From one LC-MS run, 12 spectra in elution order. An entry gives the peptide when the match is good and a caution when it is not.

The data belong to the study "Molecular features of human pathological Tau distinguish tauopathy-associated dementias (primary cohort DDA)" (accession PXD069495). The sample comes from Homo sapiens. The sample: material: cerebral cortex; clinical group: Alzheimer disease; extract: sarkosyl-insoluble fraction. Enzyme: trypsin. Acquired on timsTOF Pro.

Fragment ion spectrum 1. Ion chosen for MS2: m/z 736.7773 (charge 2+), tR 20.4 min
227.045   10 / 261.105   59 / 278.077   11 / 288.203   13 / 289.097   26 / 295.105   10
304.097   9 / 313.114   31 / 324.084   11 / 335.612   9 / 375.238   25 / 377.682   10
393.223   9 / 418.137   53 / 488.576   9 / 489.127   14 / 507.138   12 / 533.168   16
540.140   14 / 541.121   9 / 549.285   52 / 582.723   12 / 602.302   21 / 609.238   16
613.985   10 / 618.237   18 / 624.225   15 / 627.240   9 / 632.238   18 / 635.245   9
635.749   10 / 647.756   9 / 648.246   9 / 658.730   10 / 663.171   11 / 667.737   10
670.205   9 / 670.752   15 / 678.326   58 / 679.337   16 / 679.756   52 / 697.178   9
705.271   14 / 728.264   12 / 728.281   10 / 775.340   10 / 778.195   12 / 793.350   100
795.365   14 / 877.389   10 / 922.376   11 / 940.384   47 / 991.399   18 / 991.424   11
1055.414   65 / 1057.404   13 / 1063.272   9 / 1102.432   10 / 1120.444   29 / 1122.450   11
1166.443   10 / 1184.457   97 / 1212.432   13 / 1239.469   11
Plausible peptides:
  NC[Propionamide]EDM[Oxidation]DEC[Propionamide]SIR	confident
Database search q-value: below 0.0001; Taxon: Homo sapiens; Stretches of unproven order: I10-R11
Fragment annotation: 261.105 [a2+]; 288.203 [y2+]; 289.097 [b2+]; 304.097 [internal C[Propionamide]E]; 375.238 [y3+]; 418.137 [b3+]; 507.138 [internal EDM[Oxidation]D]; 533.168 [b4+]; 549.285 [y4+]; 647.756 [y10-CH4SO++]; 663.171 [b5-NH3+]; 670.752 [y10-H2O++]; 678.326 [y5+]; 679.756 [y10++]; 728.264 [parent-NH3++]; 775.340 [y6-H2O+]; 778.195 [b6-NH3+]; 793.350 [y6+]; 922.376 [y7-H2O+]; 940.384 [y7+]; 1055.414 [y8+]; 1166.443 [y9-H2O+]; 1184.457 [y9+]

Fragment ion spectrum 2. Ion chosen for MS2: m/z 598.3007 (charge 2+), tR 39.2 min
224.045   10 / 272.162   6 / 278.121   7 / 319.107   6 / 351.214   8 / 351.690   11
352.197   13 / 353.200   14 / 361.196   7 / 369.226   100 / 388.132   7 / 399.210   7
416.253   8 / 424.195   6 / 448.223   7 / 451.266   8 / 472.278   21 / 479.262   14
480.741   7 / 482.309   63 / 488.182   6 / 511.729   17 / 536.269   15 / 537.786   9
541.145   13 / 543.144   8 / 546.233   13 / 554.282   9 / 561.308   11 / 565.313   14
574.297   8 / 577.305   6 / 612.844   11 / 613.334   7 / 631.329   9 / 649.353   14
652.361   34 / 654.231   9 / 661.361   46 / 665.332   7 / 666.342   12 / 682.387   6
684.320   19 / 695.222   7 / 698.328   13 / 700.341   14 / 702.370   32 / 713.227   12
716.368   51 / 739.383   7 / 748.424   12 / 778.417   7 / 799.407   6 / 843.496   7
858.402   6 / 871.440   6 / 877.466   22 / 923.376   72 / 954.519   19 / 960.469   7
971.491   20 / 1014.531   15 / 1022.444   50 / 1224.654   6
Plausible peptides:
  [Gln->pyro-Glu]-QPDAVHNIYR	probable
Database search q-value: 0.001; Taxon: Homo sapiens; Stretches of unproven order: Q1-V5, Y9-R10
Fragment annotation: 351.690 [y5++]; 451.266 [y3+]; 565.313 [y4+]; 702.370 [y5+]; 858.402 [b8+]

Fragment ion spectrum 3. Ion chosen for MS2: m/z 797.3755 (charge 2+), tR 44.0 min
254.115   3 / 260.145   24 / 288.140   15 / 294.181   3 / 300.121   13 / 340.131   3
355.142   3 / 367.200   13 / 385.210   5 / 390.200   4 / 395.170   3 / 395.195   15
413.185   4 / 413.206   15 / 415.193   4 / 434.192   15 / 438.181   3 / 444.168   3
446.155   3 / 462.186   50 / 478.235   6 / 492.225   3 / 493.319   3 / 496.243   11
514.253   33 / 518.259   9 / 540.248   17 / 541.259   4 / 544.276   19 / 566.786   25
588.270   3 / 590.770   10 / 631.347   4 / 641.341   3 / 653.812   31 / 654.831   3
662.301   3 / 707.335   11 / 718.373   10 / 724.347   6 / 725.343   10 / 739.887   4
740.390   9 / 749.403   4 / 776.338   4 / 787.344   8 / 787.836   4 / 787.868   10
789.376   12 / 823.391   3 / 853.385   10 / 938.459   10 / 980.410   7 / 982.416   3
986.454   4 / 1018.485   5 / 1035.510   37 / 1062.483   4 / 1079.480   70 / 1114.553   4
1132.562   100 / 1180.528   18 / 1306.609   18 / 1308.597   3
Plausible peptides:
  C[Propionamide]IC[Propionamide]PPGYSLQNEK	confident
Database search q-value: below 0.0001; Taxon: Homo sapiens; Stretches of unproven order: C1-I2, G6-Y7, N11-K13
Fragment annotation: 260.145 [a2+]; 288.140 [b2+]; 390.200 [y3+]; 434.192 [a3+]; 444.168 [b3-H2O+]; 462.186 [b3+]; 518.259 [y4+]; 566.786 [y10++]; 631.347 [y5+]; 653.812 [y11++]; 718.373 [y6+]; 938.459 [y8+]; 1018.485 [y9-NH3+]; 1035.510 [y9+]; 1114.553 [y10-H2O+]; 1132.562 [y10+]; 1306.609 [y11+]

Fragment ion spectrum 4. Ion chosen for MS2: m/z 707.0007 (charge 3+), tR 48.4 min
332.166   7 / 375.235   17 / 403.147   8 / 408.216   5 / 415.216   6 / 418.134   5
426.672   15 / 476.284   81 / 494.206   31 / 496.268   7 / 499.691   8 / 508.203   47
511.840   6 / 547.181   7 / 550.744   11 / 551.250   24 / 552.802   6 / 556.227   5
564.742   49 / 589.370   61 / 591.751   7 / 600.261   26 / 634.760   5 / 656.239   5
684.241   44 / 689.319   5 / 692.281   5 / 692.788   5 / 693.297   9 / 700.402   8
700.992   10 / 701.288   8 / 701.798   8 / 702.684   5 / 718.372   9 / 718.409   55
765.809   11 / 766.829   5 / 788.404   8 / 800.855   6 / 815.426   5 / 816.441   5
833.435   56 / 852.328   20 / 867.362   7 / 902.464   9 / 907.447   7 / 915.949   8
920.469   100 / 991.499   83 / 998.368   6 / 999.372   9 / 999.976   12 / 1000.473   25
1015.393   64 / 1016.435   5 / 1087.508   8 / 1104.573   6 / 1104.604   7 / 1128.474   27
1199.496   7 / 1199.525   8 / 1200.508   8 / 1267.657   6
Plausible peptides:
  C[Propionamide]NEEHPAYLASDEITTVR	confident
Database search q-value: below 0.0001; Taxon: Homo sapiens; Stretches of unproven order: C1-N2, P6-A7, T16-R18
Fragment annotation: 375.235 [y3+]; 403.147 [internal ASDE]; 408.216 [y7-H2O++]; 418.134 [b3+]; 426.672 [b7++]; 476.284 [y4+]; 499.691 [b8-NH3++]; 508.203 [b8++]; 547.181 [b4+]; 552.802 [y10++]; 556.227 [b9-NH3++]; 564.742 [b9++]; 589.370 [y5+]; 591.751 [b10-NH3++]; 600.261 [b10++]; 634.760 [b11-H2O++]; 684.241 [b5+]; 692.281 [b12-H2O++]; 692.788 [b12-NH3++]; 700.402 [y6-H2O+]; 700.992 [parent-H2O+++]; 701.288 [b12++]; 718.372 [y13++]; 718.409 [y6+]; 765.809 [b13++]; 815.426 [y7-H2O+]; 833.435 [y7+]; 852.328 [b7+]; 902.464 [y8-H2O+]; 907.447 [y16-NH3++]; 915.949 [y16++]; 920.469 [y8+]; 991.499 [y9+]; 998.368 [b8-NH3+]; 1015.393 [b8+]; 1104.604 [y10+]; 1128.474 [b9+]; 1199.525 [b10+]; 1267.657 [y11+]

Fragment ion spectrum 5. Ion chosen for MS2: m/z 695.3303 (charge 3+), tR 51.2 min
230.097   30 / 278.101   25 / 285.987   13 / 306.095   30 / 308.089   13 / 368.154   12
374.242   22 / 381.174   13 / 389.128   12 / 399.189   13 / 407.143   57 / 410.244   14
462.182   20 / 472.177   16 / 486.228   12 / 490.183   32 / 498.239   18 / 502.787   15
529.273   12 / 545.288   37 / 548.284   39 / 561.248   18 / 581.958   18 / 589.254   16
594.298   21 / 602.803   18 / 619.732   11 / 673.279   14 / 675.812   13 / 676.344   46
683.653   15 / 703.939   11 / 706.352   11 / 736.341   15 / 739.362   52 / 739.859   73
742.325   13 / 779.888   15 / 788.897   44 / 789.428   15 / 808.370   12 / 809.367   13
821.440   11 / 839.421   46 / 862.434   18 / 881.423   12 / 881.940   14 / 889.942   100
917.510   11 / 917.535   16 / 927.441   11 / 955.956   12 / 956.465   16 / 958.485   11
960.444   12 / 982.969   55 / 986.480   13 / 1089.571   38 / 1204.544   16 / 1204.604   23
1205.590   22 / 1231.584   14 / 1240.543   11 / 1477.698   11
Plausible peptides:
  C[Propionamide]MTTVSWDGDKLQC[Propionamide]VQK	confident
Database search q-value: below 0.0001; Taxon: Homo sapiens; Stretches of unproven order: C1-M2, S6-W7, G9-D10, V15-K17
Fragment annotation: 278.101 [a2+]; 306.095 [b2+]; 374.242 [y3+]; 389.128 [b3-H2O+]; 407.143 [b3+]; 490.183 [b4-H2O+]; 545.288 [y9++]; 548.284 [y4+]; 589.254 [b5-H2O+]; 594.298 [y10-NH3++]; 602.803 [y10++]; 676.344 [y5+]; 739.362 [y12++]; 739.859 [y12++ iso1]; 779.888 [y13-H2O++]; 788.897 [y13++]; 789.428 [y6+]; 839.421 [y14++]; 881.423 [y15-NH3++]; 889.942 [y15++]; 917.535 [y7+]; 960.444 [b16-H2O++]; 1089.571 [y9+]; 1204.604 [y10+]; 1477.698 [y12+]

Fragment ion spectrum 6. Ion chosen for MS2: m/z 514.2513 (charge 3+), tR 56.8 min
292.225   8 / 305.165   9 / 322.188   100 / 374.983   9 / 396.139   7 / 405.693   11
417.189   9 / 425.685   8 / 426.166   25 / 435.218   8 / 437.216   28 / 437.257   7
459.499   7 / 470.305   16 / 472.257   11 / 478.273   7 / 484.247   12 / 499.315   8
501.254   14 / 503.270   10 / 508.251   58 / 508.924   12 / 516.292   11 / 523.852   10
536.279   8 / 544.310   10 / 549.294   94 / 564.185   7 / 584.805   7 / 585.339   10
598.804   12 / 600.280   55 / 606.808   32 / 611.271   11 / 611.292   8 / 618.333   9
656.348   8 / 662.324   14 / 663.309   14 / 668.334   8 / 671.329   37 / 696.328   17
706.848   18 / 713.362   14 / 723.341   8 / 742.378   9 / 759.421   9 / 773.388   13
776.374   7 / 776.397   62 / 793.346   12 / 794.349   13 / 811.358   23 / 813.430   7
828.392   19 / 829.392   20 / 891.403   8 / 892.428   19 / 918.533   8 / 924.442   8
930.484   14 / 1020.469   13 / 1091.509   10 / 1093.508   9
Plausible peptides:
  QAEDIRDIYDFR	confident
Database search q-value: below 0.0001; Taxon: Homo sapiens; Stretches of unproven order: I5-R6, F11-R12
Fragment annotation: 305.165 [y2-NH3+]; 322.188 [y2+]; 405.693 [b7-H2O++]; 426.166 [b4-H2O+]; 437.216 [y3+]; 508.251 [parent-H2O+++]; 549.294 [y8++]; 600.280 [y4+]; 606.808 [y9++]; 662.324 [y10-H2O++]; 671.329 [y10++]; 696.328 [b6-NH3+]; 706.848 [y11++]; 713.362 [b6+]; 811.358 [b7-NH3+]; 828.392 [b7+]; 829.392 [b7+ iso1]; 924.442 [b8-NH3+]

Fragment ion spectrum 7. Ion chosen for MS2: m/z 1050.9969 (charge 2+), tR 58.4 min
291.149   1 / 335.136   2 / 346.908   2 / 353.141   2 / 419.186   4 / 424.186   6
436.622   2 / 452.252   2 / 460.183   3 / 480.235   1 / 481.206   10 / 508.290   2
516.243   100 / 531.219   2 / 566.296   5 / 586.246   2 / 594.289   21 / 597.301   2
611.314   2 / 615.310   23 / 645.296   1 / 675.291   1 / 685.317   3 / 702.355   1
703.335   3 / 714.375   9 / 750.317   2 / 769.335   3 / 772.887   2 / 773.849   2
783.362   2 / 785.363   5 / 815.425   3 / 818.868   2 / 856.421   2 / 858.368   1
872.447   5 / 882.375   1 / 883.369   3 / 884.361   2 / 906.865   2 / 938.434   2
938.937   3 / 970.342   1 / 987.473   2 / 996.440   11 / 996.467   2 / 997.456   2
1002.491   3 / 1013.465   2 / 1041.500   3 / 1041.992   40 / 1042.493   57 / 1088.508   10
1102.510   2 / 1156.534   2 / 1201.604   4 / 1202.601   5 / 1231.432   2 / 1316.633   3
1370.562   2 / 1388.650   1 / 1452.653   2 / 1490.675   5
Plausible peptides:
  QPSGAGLC[Propionamide]DISEGTVVPEDR	confident
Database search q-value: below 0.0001; Taxon: Homo sapiens; Stretches of unproven order: Q1-P2, S3-L7, S11-E12, E18-R20
Fragment annotation: 353.141 [b4-NH3+]; 419.186 [y3+]; 424.186 [b5-NH3+]; 460.183 [internal GLC[Propionamide]D]; 481.206 [b6-NH3+]; 516.243 [y4+]; 594.289 [b7-NH3+]; 597.301 [y5-H2O+]; 611.314 [b7+]; 615.310 [y5+]; 714.375 [y6+]; 785.363 [b8+]; 815.425 [y7+]; 872.447 [y8+]; 882.375 [b9-H2O+]; 883.369 [b9-NH3+]; 938.434 [y18++]; 938.937 [y18++ iso1]; 996.440 [b10-NH3+]; 1013.465 [b10+]; 1041.992 [parent-H2O++]; 1042.493 [parent-NH3++]; 1088.508 [y10+]; 1201.604 [y11+]; 1202.601 [y11+ iso1]; 1316.633 [y12+]; 1490.675 [y13+]

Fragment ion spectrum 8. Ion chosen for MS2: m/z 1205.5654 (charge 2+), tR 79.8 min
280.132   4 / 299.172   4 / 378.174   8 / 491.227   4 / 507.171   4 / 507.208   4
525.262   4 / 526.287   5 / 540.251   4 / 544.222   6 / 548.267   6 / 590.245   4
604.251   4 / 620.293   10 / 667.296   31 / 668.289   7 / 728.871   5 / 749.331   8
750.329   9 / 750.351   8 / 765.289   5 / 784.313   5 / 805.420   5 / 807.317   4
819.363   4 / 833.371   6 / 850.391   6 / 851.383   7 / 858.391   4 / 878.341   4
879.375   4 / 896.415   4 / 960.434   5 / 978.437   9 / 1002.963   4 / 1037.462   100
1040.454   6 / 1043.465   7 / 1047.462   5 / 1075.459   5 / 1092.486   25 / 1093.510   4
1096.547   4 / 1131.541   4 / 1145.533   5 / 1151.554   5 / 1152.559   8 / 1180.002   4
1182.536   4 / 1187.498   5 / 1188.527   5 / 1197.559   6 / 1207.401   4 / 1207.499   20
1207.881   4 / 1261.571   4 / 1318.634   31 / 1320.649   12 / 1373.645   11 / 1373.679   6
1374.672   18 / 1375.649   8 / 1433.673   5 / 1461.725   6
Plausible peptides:
  EVDYLETQNPALPC[Propionamide]VEFDEK	probable
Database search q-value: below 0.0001; Taxon: Homo sapiens; Stretches of unproven order: E1-Y4, P10-L12, P13-V15, E16-K20
Fragment annotation: 507.208 [b4+]; 620.293 [b5+]; 667.296 [y5+]; 749.331 [b6+]; 850.391 [b7+]; 960.434 [b8-H2O+]; 978.437 [b8+]; 1037.462 [y8+]; 1075.459 [b9-NH3+]; 1092.486 [b9+]; 1318.634 [y11+]; 1373.645 [b12+]

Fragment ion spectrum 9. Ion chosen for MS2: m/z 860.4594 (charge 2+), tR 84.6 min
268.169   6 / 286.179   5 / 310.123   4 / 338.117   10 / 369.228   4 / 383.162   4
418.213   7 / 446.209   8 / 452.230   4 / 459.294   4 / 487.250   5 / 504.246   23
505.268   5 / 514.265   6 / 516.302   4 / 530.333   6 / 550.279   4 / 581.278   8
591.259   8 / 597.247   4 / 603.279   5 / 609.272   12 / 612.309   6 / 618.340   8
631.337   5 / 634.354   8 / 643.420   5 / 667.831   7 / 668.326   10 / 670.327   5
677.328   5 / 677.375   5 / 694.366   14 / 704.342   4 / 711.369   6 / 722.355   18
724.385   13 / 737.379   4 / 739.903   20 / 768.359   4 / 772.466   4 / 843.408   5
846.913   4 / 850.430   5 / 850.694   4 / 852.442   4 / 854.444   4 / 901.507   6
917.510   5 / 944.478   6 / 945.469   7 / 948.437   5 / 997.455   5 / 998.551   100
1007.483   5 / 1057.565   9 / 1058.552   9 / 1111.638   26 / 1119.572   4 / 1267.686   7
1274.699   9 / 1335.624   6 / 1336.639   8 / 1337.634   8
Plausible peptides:
  TGLC[Propionamide]YLPEELAALQK	confident
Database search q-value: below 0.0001; Taxon: Homo sapiens; Stretches of unproven order: T1-C4, A12-K15
Fragment annotation: 418.213 [a4+]; 446.209 [b4+]; 459.294 [y4+]; 530.333 [y5+]; 581.278 [a5+]; 591.259 [b5-H2O+]; 609.272 [b5+]; 643.420 [y6+]; 694.366 [a6+]; 704.342 [b6-H2O+]; 722.355 [b6+]; 772.466 [y7+]; 901.507 [y8+]; 948.437 [b8+]; 998.551 [y9+]; 1111.638 [y10+]; 1274.699 [y11+]

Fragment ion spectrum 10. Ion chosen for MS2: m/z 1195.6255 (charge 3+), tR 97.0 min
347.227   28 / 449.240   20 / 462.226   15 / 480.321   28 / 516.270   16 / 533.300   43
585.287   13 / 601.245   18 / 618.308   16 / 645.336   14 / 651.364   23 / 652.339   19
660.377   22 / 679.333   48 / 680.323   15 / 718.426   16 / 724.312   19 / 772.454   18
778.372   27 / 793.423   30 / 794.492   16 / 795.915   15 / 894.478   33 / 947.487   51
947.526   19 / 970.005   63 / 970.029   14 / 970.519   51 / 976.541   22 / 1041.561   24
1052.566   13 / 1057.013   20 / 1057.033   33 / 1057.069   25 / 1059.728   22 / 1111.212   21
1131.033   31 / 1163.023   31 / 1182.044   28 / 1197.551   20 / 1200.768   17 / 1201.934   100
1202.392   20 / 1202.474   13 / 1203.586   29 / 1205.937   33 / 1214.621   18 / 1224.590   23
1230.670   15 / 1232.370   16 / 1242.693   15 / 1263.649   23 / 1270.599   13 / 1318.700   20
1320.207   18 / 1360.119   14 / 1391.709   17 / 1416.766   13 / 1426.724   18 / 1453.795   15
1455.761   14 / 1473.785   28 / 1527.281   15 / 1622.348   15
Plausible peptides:
  TELATYPGIIVSNIC[Propionamide]PGPVQSNIVENSLAGEVTK	possible
Fragment annotation: 347.227 [y3+]; 449.240 [internal LATY]; 480.321 [internal PGIIV]; 516.270 [b5+]; 533.300 [y5+]; 679.333 [b6+]; 970.005 [y19++]; 1041.561 [b10-H2O+]; 1057.033 [y20++]; 1263.649 [y24++]; 1320.207 [y25++]; 1453.795 [y28++]; 1455.761 [b14-NH3+]

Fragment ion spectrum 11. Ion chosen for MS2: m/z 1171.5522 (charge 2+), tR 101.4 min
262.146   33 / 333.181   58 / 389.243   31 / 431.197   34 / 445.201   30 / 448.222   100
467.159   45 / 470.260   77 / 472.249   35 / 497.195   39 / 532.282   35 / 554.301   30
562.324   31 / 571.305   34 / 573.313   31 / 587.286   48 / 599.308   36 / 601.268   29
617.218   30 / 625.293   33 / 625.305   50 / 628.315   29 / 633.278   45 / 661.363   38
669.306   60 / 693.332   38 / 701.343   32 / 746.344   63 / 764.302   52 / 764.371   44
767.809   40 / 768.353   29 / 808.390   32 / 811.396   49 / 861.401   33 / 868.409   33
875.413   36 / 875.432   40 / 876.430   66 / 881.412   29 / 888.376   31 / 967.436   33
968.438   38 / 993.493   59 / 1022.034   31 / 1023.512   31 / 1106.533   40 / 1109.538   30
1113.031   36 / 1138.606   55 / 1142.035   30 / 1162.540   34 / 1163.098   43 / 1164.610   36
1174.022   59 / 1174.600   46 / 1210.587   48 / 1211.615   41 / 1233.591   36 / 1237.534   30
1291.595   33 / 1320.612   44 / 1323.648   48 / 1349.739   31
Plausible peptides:
  LNIEEFEFSQSYLFFWDK	probable
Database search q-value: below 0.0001; Taxon: Homo sapiens; Stretches of unproven order: L1-E4, F6-E7, Q10-F15, W16-K18
Fragment annotation: 431.197 [y3-NH3+]; 448.222 [y3+]; 470.260 [b4+]; 571.305 [a5+]; 599.308 [b5+]; 875.413 [b7+]; 1162.540 [parent-H2O++]; 1233.591 [y9+]; 1320.612 [y10+]

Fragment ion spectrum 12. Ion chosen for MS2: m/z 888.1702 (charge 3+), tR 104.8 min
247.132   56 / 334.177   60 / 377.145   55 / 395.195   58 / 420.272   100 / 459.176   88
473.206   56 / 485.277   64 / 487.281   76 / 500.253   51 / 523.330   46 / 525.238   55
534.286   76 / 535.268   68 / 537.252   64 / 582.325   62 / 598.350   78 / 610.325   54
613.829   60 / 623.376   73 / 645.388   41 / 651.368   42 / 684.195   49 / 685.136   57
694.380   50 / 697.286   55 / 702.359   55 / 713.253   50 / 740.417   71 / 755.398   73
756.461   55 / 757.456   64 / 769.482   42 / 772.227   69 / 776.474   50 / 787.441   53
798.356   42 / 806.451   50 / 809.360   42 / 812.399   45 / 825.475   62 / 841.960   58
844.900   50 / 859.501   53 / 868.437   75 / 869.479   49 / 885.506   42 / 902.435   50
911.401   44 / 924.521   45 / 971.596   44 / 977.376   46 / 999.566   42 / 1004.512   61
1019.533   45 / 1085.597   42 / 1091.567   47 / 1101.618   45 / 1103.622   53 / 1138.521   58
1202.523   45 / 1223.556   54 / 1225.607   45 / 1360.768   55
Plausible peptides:
  YLGLYTILPSELSLQLAEVALDLK	possible
Fragment annotation: 334.177 [b3+]; 582.325 [a5+]; 598.350 [y11-NH3++]; 610.325 [b5+]; 787.441 [y7+]; 806.451 [b7-H2O+]; 971.596 [y9+]; 1103.622 [b10-H2O+]